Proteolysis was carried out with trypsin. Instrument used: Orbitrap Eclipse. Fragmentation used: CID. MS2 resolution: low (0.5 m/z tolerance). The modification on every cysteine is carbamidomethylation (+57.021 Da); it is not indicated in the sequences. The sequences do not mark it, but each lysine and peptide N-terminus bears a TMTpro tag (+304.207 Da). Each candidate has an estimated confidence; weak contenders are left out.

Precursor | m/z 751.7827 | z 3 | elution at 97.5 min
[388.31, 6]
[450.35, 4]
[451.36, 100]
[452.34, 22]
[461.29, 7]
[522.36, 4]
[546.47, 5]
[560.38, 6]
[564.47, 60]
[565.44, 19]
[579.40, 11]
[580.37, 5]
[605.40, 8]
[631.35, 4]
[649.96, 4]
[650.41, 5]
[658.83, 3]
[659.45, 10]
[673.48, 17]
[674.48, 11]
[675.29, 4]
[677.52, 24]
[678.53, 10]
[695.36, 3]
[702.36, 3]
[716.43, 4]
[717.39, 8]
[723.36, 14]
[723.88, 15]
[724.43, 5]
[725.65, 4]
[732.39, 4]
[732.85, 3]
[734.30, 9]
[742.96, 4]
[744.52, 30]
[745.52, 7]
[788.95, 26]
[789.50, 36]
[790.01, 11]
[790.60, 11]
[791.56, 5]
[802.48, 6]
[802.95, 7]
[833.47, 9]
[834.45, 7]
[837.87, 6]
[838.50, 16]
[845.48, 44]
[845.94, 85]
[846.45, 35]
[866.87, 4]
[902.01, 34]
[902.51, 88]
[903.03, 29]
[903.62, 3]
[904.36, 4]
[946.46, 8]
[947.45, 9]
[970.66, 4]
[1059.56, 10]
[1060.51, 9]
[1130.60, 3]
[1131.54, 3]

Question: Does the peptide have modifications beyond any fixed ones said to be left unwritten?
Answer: No, there is none to report.

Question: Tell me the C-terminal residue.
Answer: Lysine, i.e. K.

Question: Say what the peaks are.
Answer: 451.36 -> y1, 564.47 -> y2, 677.52 -> y3, 790.60 -> y4, 946.46 -> y15²⁺, 461.29 -> b2, 560.38 -> b3, 673.48 -> b4, 744.52 -> b5, 970.66 -> b7, 732.39 -> b12²⁺, 788.95 -> b13²⁺, 845.94 -> b14²⁺, 902.51 -> b15²⁺, 546.47 -> y2-H2O, 838.50 -> y13-H2O²⁺, 723.36 -> b12-H2O²⁺, 452.34 -> y1 M+1, 565.44 -> y2 M+1, 678.53 -> y3 M+1, 745.52 -> b5 M+1, 791.56 -> y4 M+1

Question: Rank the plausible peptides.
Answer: GVVLAPESGDSFLLLK
Confidence: high
Also possible: nothing close